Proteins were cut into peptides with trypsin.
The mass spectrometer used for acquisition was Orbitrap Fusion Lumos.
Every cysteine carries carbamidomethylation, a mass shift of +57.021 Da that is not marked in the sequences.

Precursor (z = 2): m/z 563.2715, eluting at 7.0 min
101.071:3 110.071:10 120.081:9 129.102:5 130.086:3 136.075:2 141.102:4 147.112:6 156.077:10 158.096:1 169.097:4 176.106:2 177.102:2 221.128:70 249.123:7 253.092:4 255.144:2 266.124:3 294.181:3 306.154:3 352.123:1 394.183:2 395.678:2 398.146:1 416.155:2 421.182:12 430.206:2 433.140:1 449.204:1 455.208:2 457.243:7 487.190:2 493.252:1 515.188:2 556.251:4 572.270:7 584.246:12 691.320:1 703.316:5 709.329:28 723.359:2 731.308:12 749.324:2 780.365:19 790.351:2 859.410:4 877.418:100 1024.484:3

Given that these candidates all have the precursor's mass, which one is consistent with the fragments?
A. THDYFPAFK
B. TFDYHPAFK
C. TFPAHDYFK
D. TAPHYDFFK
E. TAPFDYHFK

Final answer: C, TFPAHDYFK.

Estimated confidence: 99%
Annotated peaks: 110.07 [imm H], 120.08 [imm F], 129.10 [y1-18], 130.09 [y1-17], 136.08 [imm Y], 141.10 [PA-28 internal], 147.11 [y1], 169.10 [PA internal], 221.13 [a2], 249.12 [b2], 253.09 [HD internal], 294.18 [y2], 306.15 [PAH internal], 416.16 [HDY internal], 421.18 [PAHD internal], 430.21 [y7-18^2], 457.24 [y3], 487.19 [AHDY internal], 572.27 [y4], 584.25 [PAHDY internal], 691.32 [y5-18], 709.33 [y5], 731.31 [PAHDYF internal], 780.37 [y6], 859.41 [y7-18], 877.42 [y7], 1024.48 [y8]